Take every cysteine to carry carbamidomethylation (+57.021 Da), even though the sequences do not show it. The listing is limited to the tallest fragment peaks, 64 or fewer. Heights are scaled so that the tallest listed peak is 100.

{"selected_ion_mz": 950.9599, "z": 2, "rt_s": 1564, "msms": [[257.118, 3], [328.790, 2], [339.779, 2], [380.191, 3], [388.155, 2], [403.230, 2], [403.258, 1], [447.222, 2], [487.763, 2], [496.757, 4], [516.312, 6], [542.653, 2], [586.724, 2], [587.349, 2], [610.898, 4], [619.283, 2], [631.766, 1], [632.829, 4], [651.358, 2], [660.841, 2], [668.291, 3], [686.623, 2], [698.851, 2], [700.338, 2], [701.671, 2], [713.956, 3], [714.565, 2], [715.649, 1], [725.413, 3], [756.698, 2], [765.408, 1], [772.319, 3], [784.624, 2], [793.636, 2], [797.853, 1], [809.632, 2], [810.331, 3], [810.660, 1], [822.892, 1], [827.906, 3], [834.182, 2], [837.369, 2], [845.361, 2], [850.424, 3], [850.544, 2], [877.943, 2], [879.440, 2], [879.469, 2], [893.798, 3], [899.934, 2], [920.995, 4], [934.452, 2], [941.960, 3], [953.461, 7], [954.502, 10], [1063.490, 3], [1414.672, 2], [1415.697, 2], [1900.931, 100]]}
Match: NAAMVSQSTDATHALRVE (fairly confident, 90%)
Elemental formula: C77H129N25O29S
Mass error: -3.0 ppm
Explained intensity: 11%
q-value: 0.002
From protein: Methyl-accepting chemotaxis protein (CCNA_02402, A0A0H3CAJ9)
Protein positions: 452-469
Stretches of unproven order: N1-A3, M4-V5, S6-H13, V17-E18
Fragment annotation: 516.312 is y4; 827.906 is b16 2+; 941.960 is p-H2O 2+; 772.319 is b8-NH3; 879.469 is y8-NH3; 587.349 is y5; 1414.672 is y13; 403.230 is y3; 698.851 is y13-H2O 2+; 822.892 is y15 2+

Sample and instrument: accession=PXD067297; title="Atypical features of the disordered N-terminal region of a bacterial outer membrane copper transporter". The material is from Caulobacter vibrioides NA1000. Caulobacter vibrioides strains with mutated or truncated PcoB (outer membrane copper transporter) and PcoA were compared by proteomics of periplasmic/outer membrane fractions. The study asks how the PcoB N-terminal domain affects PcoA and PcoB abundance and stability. Conditions of this sample: strain: NA1000; medium: PYE. The sample was digested using trypsin. Tandem mass spectra were obtained on timsTOF Pro.